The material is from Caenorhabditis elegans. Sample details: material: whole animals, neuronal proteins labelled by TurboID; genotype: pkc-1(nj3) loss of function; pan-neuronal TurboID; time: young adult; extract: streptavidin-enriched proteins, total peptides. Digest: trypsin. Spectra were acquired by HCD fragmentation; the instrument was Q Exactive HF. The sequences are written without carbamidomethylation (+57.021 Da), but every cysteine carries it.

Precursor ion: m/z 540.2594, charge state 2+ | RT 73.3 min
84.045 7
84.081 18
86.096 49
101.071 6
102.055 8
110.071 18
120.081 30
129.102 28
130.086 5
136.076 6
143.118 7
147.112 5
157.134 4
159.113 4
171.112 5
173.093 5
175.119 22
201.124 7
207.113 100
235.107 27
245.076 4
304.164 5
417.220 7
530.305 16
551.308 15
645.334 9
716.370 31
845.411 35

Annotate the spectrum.
m/z 175.119: y1 +R
m/z 417.220: y3 +NQ
m/z 530.305: y4 +I
m/z 645.334: y5 +D
m/z 716.370: y6 +A
m/z 845.411: y7 +E
m/z 235.107: b2 +SF
m/z 207.113: a2
m/z 84.045: immonium E-H2O
m/z 86.096: immonium L/I
m/z 101.071: immonium Q
m/z 102.055: immonium E
m/z 120.081: immonium F

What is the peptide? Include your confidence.
SFEADINQR (99%)